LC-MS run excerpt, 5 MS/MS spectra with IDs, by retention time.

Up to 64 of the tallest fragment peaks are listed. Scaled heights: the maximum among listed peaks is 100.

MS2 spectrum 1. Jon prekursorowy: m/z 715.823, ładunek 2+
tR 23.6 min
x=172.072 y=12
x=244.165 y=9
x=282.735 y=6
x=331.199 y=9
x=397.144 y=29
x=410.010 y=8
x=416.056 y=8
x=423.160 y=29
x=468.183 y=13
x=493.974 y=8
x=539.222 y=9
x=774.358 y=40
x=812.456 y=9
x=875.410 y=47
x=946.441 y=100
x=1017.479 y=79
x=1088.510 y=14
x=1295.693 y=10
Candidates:
- GNGNAAATAEENSPK - 90%
Theoretical neutral mass: 1429.6433 Da
Marked peaks: {"y9": 946.44, "y10": 1017.48, "y8": 875.41, "y7": 774.36, "b5-NH3": 397.14, "y11": 1088.51, "b6-NH3": 468.18, "b2": 172.07, "y2": 244.17, "b7-NH3": 539.22, "y3": 331.20}

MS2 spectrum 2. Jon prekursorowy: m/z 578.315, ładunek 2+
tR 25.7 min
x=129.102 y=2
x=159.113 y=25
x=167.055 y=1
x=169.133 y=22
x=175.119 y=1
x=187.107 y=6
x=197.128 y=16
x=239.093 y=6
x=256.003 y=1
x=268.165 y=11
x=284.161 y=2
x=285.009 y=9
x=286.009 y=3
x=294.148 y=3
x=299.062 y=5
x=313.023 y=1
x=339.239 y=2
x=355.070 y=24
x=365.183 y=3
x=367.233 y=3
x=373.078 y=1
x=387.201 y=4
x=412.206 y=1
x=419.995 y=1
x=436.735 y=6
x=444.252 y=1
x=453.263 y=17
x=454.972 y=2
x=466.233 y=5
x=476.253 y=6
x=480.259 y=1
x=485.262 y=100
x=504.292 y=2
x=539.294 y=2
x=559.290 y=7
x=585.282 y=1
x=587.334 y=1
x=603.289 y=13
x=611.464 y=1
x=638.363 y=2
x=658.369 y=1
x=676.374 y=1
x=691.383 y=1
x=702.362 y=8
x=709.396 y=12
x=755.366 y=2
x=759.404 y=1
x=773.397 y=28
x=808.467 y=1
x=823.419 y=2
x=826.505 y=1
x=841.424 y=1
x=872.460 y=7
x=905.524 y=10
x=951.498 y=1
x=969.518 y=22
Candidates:
- SVPVAVHTAM[Oxidation]K - 99%
Theoretical neutral mass: 1154.6118 Da
Marked peaks: {"y9²⁺": 485.26, "y7": 773.40, "a2": 159.11, "y9": 969.52, "int. VP-CO": 169.13, "y9-CH4SO²⁺": 453.26, "int. VP": 197.13, "y5": 603.29, "y7-CH4SO": 709.40, "int. PVA": 268.17, "y9-CH4SO": 905.52, "y6": 702.36, "y8": 872.46, "b2": 187.11, "y9-H2O²⁺": 476.25, "y8²⁺": 436.74, "y4": 466.23, "y7²⁺": 387.20, "y3": 365.18, "y2": 294.15, "int. VPVA": 367.23, "y6-CH4SO": 638.36, "int. PVAVH": 504.29, "y1-H2O": 129.10, "y5-CH4SO": 539.29, "b3": 284.16, "y9-H2O": 951.50, "y8-CH4SO": 808.47, "y5-H2O": 585.28}

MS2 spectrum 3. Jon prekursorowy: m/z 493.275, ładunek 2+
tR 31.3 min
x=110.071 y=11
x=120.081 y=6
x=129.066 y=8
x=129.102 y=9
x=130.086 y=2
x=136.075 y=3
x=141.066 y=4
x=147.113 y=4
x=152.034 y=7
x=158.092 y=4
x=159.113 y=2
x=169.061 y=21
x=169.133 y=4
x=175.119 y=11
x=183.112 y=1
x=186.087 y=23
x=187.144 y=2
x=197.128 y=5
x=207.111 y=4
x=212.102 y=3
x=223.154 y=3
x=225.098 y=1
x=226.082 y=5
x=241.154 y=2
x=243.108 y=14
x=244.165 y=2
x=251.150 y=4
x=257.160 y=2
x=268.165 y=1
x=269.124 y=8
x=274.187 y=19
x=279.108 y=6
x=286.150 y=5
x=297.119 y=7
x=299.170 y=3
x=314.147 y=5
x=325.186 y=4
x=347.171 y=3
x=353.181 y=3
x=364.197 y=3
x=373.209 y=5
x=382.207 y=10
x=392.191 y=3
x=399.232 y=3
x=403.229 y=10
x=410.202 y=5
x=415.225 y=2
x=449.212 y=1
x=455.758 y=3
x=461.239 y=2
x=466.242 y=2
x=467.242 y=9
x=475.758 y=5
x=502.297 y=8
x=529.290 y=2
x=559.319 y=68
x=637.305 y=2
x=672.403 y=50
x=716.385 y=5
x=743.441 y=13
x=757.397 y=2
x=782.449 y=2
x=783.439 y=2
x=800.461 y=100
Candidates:
- GQGALGVEVR - 99%
Theoretical neutral mass: 984.5352 Da
Marked peaks: {"y8": 800.46, "y5": 559.32, "y6": 672.40, "b2": 186.09, "b2-NH3": 169.06, "y2": 274.19, "b3": 243.11, "y7": 743.44, "y1": 175.12, "y3": 403.23, "int. GA": 129.07, "y4": 502.30, "b4-NH3": 297.12, "b5-NH3": 410.20, "a4": 286.15, "b3-NH3": 226.08, "b4": 314.15, "a2": 158.09, "y9-H2O²⁺": 455.76, "int. GALG": 299.17, "y8-H2O": 782.45, "y8-NH3": 783.44, "y2-NH3": 257.16, "b6-H2O": 466.24, "b3-H2O": 225.10}

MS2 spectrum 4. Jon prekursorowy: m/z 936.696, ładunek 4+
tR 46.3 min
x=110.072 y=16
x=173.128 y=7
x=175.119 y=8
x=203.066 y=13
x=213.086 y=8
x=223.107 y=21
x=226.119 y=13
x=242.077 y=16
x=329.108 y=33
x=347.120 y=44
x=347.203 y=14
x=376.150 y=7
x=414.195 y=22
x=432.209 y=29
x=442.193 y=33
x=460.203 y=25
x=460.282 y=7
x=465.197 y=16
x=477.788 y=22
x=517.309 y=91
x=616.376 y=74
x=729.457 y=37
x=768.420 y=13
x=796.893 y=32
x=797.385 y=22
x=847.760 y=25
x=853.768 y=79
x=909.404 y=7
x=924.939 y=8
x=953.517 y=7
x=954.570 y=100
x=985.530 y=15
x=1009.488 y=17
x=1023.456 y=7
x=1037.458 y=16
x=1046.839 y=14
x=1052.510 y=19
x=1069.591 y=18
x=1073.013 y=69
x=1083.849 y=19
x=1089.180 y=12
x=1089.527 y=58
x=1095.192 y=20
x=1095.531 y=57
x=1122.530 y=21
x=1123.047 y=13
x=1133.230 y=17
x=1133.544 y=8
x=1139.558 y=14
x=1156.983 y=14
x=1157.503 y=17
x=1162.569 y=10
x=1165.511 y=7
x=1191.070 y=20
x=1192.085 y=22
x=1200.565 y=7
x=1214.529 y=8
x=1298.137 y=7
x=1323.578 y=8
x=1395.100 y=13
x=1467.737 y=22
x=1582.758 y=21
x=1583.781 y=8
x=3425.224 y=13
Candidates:
- GSDSIQETMQATIHVPAQHEDGPEDDPQLVGITAR selected as M+1 - 90%
Theoretical neutral mass: 3741.7540 Da
Marked peaks: {"y9": 954.57, "y5": 517.31, "y6": 616.38, "y20²⁺": 1073.01, "y30³⁺ 13C": 1095.53, "b4": 347.12, "y7": 729.46, "b5-H2O": 442.19, "b4-H2O": 329.11, "a5": 432.21, "b5": 460.20, "y14": 1467.74, "y9²⁺": 477.79, "y15": 1582.76, "y21²⁺": 1122.53, "y22²⁺": 1191.07, "y30³⁺": 1095.19, "y29³⁺": 1052.51, "y10": 1069.59, "y28³⁺": 1009.49, "b3-H2O": 242.08, "immonium H": 110.07, "y3": 347.20, "int. PQ": 226.12, "int. SD": 203.07, "b26²⁺": 1395.10, "y1": 175.12, "int. DP": 213.09, "y17²⁺": 924.94, "y24²⁺": 1298.14, "y4": 460.28}

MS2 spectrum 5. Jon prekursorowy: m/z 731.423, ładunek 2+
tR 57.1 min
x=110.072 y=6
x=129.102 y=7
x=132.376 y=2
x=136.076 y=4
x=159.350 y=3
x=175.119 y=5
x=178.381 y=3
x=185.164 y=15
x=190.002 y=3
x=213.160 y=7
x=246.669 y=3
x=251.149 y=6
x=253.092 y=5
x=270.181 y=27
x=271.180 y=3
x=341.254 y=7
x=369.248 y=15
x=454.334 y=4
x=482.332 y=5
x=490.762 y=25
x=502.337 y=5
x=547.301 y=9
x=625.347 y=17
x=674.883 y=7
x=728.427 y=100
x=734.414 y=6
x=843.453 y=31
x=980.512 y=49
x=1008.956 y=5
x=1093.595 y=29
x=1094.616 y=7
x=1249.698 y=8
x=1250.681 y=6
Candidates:
- LVGVLHDPETLLR - 99%
Theoretical neutral mass: 1460.8351 Da
Marked peaks: {"y6": 728.43, "y8": 980.51, "y7": 843.45, "y9": 1093.60, "b3": 270.18, "y8²⁺": 490.76, "y11²⁺": 625.35, "b4": 369.25, "a2": 185.16, "y9²⁺": 547.30, "y11": 1249.70, "b2": 213.16, "y12²⁺": 674.88, "a4": 341.25, "int. LH": 251.15, "immonium H": 110.07, "b7": 734.41, "int. HD": 253.09, "b5": 482.33, "y4": 502.34, "y1": 175.12, "a5": 454.33, "y2-NH3": 271.18}

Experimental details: The analysed material came from Homo sapiens. Ions fragmented via HCD.